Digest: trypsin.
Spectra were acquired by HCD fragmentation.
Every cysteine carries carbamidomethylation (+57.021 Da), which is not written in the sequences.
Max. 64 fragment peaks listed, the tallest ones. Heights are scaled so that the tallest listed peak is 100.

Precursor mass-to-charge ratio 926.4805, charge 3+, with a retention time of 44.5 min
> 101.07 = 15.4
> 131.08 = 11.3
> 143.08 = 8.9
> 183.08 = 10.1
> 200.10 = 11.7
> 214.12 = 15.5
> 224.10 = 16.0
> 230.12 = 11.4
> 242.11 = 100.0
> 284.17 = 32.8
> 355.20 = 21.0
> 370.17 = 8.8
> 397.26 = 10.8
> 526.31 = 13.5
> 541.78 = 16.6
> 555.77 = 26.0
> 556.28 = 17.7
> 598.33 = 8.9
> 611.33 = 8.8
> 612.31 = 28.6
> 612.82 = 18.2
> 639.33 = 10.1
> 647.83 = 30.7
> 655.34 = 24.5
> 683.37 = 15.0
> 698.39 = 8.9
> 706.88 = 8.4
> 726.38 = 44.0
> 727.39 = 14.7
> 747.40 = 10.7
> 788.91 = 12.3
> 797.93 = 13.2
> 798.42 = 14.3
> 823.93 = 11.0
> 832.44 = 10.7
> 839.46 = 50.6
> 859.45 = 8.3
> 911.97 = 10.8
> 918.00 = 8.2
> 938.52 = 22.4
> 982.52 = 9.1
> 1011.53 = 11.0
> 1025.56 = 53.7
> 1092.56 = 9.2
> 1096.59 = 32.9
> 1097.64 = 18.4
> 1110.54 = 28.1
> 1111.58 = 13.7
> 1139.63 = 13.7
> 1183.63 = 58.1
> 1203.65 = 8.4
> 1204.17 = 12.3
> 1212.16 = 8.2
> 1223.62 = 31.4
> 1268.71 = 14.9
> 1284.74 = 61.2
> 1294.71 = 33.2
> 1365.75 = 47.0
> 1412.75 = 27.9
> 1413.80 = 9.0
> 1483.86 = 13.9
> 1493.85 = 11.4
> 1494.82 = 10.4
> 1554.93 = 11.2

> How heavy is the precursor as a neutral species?
By the relation M = (m/z − 1.00728) × 3, M is 2776.420 Da.

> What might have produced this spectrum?
[Acetyl]-AQIQQFHSQIAAQTSASVLAEELHK
Confidence: 99%
Alternatives: nothing close

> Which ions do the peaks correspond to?
Q immonium = 101.07 | int AA = 143.08 | int AQ = 200.10 | a2 = 214.12 | b2-H2O = 224.10 | b2 = 242.11 | y2 = 284.17 | b3 = 355.20 | y3 = 397.26 | y4 = 526.31 | b9++ = 555.77 | b5 = 611.33 | b10++ = 612.31 | b11++ = 647.83 | y5 = 655.34 | y13++ = 706.88 | y6 = 726.38 | y7 = 839.46 | y8 = 938.52 | y9 = 1025.56 | y10 = 1096.59 | b9 = 1110.54 | y11 = 1183.63 | b10 = 1223.62 | y13 = 1412.75

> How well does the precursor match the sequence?
Calculation gives m/z 926.4787, hence an error of +1.9 ppm.

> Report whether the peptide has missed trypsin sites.
No.

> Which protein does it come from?
Kinectin (KTN1, Q86UP2), residues 583 to 607.